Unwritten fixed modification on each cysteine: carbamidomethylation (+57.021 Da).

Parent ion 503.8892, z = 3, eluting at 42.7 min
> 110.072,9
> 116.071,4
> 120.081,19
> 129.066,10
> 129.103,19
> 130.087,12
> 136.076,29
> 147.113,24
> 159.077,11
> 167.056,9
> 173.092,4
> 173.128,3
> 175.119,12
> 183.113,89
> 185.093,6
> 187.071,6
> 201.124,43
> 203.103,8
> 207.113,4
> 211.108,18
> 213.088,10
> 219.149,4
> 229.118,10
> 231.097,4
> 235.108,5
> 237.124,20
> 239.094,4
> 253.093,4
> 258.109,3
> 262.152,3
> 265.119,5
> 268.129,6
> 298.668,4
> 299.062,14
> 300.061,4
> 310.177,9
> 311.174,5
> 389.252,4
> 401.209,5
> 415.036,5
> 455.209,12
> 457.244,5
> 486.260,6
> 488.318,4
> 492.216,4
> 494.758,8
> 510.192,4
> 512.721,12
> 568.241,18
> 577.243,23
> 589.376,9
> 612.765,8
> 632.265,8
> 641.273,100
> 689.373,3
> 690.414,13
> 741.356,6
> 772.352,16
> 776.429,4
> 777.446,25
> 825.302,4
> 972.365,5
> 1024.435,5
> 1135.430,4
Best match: EVGAEDHGEEFYK
Certainty: 0.99
Chemical formula: C66H92N16O25
Calculated mass: 1508.6420 Da
Backbone bonds with an ion: 9 of 12
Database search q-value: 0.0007
Species: Pristionchus pacificus
Residues whose order the peaks leave open: E1-V2, G8-E10
Ion assignments: 110.072 imm(H), 120.081 imm(F), 129.066 int GA, 129.103 y1-H2O, 130.087 y1-NH3, 136.076 imm(Y), 147.113 y1, 159.077 int GE-CO, 187.071 int GE, 201.124 a2, 211.108 b2-H2O, 229.118 b2, 253.093 int DH, 258.109 int GAE, 268.129 b3-H2O, 310.177 y2, 455.209 y7++, 457.244 y3, 512.721 y8++, 568.241 y9-H2O++, 577.243 y9++, 612.765 y10++, 632.265 y11-H2O++, 641.273 y11++, 772.352 y6, 1024.435 y8

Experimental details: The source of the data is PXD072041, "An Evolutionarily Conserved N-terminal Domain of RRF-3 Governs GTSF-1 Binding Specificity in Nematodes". Organisms in this study: Caenorhabditis briggsae and Pristionchus pacificus. The study tests whether the nematode GTSF-1 binds the RNA-dependent RNA polymerase RRF-3, rather than PIWI, across nematode species, and maps the binding domain. Immunoprecipitation with mass spectrometry of GTSF-1 from gravid adult lysates of C. briggsae and P. pacificus was compared with rabbit IgG control pull-downs or gtsf-1 deletion animals, with 4 biological replicates. The protease used was trypsin. Fragment spectra were generated by HCD and measured on Q Exactive Plus.